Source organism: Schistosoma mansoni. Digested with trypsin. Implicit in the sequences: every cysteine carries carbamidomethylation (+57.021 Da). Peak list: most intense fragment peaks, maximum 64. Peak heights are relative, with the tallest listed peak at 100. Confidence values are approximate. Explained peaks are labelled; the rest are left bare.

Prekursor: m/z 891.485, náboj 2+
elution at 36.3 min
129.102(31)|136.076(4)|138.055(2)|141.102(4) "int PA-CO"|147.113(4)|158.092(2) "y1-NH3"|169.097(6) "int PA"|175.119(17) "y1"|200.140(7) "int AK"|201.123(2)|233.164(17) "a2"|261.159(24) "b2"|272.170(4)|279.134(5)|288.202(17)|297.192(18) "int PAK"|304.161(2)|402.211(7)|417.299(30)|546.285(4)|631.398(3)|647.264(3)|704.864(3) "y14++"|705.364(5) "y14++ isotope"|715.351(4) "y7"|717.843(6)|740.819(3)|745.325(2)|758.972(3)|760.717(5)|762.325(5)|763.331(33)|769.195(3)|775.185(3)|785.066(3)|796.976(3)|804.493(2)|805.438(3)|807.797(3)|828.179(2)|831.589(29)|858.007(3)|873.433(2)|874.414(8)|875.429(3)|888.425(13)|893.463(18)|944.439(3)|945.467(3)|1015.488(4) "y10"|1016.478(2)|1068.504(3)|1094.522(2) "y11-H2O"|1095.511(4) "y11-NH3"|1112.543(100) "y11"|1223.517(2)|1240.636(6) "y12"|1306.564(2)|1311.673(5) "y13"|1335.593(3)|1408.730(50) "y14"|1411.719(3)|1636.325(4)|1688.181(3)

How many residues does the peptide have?
Peptide length = 17 residues.

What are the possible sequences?
IFIPAKPATQSGTHGTR
Estimated confidence: 99%
Lower-ranked matches: none in contention

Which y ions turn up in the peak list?
y1, y7, y10, y11, y12, y13 and y14.

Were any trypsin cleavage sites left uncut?
None present.